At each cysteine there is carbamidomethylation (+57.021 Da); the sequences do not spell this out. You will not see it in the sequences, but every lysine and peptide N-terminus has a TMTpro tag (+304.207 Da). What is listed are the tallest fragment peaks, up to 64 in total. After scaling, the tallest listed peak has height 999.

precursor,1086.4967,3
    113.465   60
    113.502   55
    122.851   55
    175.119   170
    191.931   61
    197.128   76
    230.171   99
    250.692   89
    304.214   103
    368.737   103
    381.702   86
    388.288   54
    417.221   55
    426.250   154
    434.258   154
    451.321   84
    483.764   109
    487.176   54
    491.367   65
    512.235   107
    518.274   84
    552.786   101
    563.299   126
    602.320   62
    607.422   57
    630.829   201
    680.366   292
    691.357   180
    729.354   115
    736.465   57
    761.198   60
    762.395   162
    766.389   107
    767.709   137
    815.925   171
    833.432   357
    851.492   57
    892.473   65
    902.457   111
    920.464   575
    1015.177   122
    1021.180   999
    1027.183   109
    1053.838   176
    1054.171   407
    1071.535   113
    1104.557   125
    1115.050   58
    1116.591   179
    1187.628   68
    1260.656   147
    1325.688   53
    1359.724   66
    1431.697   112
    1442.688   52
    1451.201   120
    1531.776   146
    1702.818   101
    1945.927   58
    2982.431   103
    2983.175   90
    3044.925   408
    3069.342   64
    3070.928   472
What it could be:
1. EEQAASPVAEDVGDVGVS(ph)S(ph)DDEKR (confidence 0.99)
Mods: phosphorylation on S18 and phosphorylation on S19; Formula: C116[13C]14H213N31[15N]4O57P2; Theoretical neutral mass: 3256.4671 Da; Precursor error: +0.4 ppm; Intensity explained: 42%; Bond coverage: 15 of 23; Taxon: Mus musculus; Measured neutral mass: 3256.468 Da; Order not shown by the fragments: P7-V8, E10-D11, V12-D14, V15-S19
Fragment annotation:
- 175.12: y1
- 304.21: y2++
- 368.74: y3++
- 426.25: y4++
- 434.26: b1
- 483.76: y5++
- 512.24: int. PVAED
- 518.27: y6-H3PO4++
- 563.30: b2
- 607.42: y2
- 691.36: b3
- 729.35: y10-H3PO4++
- 736.47: y3
- 762.40: b4
- 833.43: b5
- 851.49: y4
- 892.47: a6
- 902.46: b6-H2O
- 920.46: b6
- 1053.84: precursor-H3PO4+++
- 1054.17: precursor-H3PO4+++ isotope
- 1116.59: b8
- 1187.63: b9
- 1431.70: b11
- 1702.82: b14

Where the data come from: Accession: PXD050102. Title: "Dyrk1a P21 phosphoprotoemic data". Sample origin: Mus musculus. Whole brains snap-frozen, trypsin-digested, fractionated by solid-phase extraction; phosphopeptides enriched by site-specific antibody immunoaffinity (protein A beads); LC-MS/MS on Orbitrap Fusion. Recorded for this sample: material: whole brain; time: postnatal day 21; extract: phosphopeptide immunoaffinity enrichment. The proteins were cleaved with trypsin. Spectra were acquired by HCD fragmentation; the instrument was Orbitrap Fusion.